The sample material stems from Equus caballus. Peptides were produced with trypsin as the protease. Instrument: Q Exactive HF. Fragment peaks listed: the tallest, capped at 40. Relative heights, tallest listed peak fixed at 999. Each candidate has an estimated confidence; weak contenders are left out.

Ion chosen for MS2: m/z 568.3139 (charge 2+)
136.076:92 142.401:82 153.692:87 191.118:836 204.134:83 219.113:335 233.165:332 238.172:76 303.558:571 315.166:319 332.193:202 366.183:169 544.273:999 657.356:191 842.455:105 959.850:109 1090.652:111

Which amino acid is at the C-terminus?
Lysine [K].

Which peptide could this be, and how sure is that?
AFFILPDQGK 99%

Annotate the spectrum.
y5 at 544.273 | a2 at 191.118 | b2 at 219.113 | y3-17 at 315.166 | y3 at 332.193 | y6 at 657.356 | b3 at 366.183 | y2 at 204.134

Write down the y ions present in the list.
y2, y3, y5 and y6.

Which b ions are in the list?
b2 and b3.